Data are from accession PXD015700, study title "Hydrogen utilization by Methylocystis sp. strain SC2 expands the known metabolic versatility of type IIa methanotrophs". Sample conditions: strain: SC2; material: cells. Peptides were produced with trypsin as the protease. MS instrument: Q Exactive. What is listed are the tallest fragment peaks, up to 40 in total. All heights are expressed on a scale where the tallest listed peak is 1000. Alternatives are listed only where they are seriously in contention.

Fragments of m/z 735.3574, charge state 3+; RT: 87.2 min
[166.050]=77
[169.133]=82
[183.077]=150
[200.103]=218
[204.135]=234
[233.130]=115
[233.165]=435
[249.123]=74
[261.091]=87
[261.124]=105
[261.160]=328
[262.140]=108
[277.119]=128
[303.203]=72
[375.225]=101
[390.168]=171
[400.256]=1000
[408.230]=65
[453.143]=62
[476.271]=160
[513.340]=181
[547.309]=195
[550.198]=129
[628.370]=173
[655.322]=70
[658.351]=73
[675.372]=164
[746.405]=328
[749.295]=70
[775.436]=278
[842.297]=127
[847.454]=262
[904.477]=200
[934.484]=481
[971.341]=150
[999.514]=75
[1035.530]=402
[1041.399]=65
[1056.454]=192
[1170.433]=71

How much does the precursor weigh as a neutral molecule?
Taking the proton mass 1.00728 off the m/z and then multiplying by 3 gives 2203.050 Da.

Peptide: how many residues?
Number of residues: 20.

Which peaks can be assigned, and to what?
262.140: y_2+ | 375.225: y_3+ | 476.271: y_4+ | 547.309: y_5+ | 675.372: y_6+ | 746.405: y_7+ | 847.454: y_8+ | 934.484: y_9+ | 1035.530: y_10+ | 261.160: b_2+ | 408.230: b_3+ | 1056.454: b_9+ | 233.165: a_2+ | 249.123: FE-CO internal | 277.119: FE internal

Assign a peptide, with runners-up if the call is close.
IFFETDSTDLTSTAQATLDK, 99%
Probable co-eluting peptide: AQPYEC[+57.0215]YEEMEFDIPVGK [z=3] - 200.103: b_2+ | 204.135: y_2+ | 303.203: y_3+ | 400.256: y_4+ | 513.340: y_5+ | 628.370: y_6+ | 749.295: b_6+ | 775.436: y_7+ | 904.477: y_8+ | 1041.399: b_8+